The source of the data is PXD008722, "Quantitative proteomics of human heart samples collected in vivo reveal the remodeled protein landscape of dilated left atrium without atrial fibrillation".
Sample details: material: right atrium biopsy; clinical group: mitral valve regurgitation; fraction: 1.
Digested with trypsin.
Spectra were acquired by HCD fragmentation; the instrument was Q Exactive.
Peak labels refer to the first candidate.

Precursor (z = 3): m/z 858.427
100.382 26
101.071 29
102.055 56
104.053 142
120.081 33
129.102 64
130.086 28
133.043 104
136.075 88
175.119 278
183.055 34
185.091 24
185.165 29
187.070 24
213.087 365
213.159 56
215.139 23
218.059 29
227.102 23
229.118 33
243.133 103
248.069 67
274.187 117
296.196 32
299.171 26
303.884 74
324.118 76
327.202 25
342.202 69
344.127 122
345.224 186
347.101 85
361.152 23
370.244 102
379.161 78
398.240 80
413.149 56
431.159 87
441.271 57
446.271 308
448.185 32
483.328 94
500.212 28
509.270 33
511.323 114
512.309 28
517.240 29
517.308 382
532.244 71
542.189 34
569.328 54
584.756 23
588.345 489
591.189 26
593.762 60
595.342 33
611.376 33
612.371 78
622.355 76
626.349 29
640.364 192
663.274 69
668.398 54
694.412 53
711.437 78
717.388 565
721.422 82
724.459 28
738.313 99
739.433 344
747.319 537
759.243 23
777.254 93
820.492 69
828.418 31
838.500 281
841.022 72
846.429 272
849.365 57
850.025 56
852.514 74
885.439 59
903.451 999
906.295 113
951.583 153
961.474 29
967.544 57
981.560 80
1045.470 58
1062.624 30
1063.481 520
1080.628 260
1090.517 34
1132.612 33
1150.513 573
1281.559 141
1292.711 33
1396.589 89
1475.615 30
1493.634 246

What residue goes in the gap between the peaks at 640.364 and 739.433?
The residue matching the gap of 99.069 is valine (V), residue mass 99.068.

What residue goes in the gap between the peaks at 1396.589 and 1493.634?
The match is proline (P): gap 97.045, residue mass 97.053.

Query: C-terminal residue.
The residue is arginine (R).

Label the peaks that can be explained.
175.119 y1 +R, 274.187 y2 +V, 345.224 y3 +A, 446.271 y4 +T, 517.308 y5 +A, 588.345 y6 +A, 717.388 y7 +E, 846.429 y8 +E, 903.451 y9 +G, 1063.481 y10 +C[+57.0215], 532.244 y10 2+, 1150.513 y11 +S, 1281.559 y12 +M, 1396.589 y13 +D, 1493.634 y14 +P, 747.319 y14 2+, 398.240 b5, 511.323 b6 +L, 640.364 b7 +E, 739.433 b8 +V, 838.500 b9 +V, 951.583 b10 +L, 1080.628 b11 +E, 1292.711 b13 +PD, 828.418 y8-H2O, 885.439 y9-H2O, 1045.470 y10-H2O, 1475.615 y14-H2O, 738.313 y14-H2O 2+, 622.355 b7-H2O, 721.422 b8-H2O, 820.492 b9-H2O, 1062.624 b11-H2O, 101.071 a2, 370.244 a5, 483.328 a6, 612.371 a7, 711.437 a8, 185.091 internal-PD-CO, 185.165 internal-VL-CO, 187.070 internal-GE, 213.087 internal-PD, 213.159 internal-VL, 215.139 internal-LE-CO, 218.059 internal-C[+57.0215]G, 227.102 internal-EP, 229.118 internal-EV, 243.133 internal-LE, 248.069 internal-SC[+57.0215], 327.202 internal-GVGL, 342.202 internal-LEV, 344.127 internal-PDM, 347.101 internal-C[+57.0215]GE, 431.159 internal-PDMS, 441.271 internal-LEVV, 591.189 internal-PDMSC[+57.0215], 102.055 imm. E, 104.053 imm. M, 133.043 imm. C(cam)

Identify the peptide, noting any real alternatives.
AGVGLLEVVLEPDMSC[+57.0215]GEEAATAVR (very strong)